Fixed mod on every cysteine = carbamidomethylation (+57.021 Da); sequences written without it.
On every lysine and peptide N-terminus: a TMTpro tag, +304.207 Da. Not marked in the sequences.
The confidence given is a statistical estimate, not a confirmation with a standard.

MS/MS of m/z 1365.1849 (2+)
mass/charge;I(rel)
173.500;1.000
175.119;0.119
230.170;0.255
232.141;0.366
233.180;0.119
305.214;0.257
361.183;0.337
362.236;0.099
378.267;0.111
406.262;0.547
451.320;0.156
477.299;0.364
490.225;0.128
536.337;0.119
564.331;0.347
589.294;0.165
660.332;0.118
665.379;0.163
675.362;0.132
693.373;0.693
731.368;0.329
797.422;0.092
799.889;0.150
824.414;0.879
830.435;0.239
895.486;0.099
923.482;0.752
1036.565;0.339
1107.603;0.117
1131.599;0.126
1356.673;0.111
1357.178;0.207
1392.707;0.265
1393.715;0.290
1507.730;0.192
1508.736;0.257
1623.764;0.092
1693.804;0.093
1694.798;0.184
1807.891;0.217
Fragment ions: 175.119 (y1 +R), 232.141 (y2 +G), 361.183 (y3 +E), 490.225 (y4 +E), 589.294 (y5 +V), 660.332 (y6 +A), 731.368 (y7 +A), 830.435 (y8 +V), 1131.599 (y11 +STI), 1392.707 (y13 +NF), 1507.730 (y14 +D), 1693.804 (y16 +AD), 406.262 (b1 +T), 477.299 (b2 +A), 564.331 (b3 +S), 693.373 (b4 +E), 824.414 (b5 +M), 923.482 (b6 +V), 1036.565 (b7 +L), 1107.603 (b8 +A), 675.362 (b4-H2O), 378.267 (a1), 536.337 (a3), 665.379 (a4), 895.486 (a6), 1356.673 (precursor-NH3++), 305.214 (whole tag), 1357.178 (precursor-NH3++ iso1), 1393.715 (y13 iso1), 1508.736 (y14 iso1), 1694.798 (y16 iso1)
Rank 1: TASEMVLADDNFSTIVAAVEEGR
Reliability: secure
Precursor error: +0.1 ppm

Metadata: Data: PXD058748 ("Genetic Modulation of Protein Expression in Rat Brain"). This one is from Rattus norvegicus. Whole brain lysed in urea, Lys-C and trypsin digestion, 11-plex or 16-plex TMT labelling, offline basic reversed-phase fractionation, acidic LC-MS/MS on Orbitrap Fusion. Recorded for this sample: material: whole brain. The protease used was trypsin. Which instrument and fragmentation? Orbitrap Fusion and HCD.